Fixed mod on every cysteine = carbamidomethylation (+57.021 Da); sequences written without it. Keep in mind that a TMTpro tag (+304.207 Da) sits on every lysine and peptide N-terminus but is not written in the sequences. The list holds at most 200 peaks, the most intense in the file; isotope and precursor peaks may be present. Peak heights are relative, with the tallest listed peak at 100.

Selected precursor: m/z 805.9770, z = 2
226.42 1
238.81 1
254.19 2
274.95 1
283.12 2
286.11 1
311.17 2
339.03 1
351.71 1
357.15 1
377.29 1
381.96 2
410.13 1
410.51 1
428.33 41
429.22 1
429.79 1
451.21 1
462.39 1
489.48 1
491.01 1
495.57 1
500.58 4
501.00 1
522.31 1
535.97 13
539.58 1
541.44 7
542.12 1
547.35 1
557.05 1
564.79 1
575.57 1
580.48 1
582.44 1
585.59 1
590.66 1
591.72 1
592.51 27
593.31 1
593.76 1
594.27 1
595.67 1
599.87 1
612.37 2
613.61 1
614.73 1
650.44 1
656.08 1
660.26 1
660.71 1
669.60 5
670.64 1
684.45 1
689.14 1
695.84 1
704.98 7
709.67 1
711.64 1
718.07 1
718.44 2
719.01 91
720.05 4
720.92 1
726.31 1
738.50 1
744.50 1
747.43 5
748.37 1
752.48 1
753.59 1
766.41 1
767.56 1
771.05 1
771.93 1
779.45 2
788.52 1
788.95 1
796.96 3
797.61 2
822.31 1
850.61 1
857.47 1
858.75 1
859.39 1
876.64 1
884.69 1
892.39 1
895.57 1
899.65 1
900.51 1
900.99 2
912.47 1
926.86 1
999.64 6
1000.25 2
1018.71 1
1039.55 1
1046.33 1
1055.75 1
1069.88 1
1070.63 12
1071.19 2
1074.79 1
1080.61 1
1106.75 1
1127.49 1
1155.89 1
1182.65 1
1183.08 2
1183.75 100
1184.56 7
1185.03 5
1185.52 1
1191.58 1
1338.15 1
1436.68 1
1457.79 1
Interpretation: ALTYFVALPGVGV
ID confidence: good, 90%
Matched intensity: 53% | Bond coverage: 3 of 12 | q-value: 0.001 | Source protein: Cytochrome c oxidase subunit 6A1, mitochondrial (Cox6a1, P43024) | Species: Mus musculus | Measured neutral mass: 1609.939 Da | Peptide ends: one end was not made by the enzyme
Annotated peaks: [(428.33, "y5"), (429.22, "y5 13C"), (535.97, "b7 2+"), (541.44, "y6"), (592.51, "b8 2+"), (796.96, "prec-H2O 2+"), (999.64, "b6"), (1070.63, "b7"), (1183.75, "b8"), (1184.56, "b8 13C")]

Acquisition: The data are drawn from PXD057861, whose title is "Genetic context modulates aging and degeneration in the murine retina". organism=Mus musculus. Protease for the digest: trypsin. The measurements used Orbitrap Eclipse as the mass spectrometer and CID for fragmentation. Expect fragment mass errors of up to 0.5 m/z.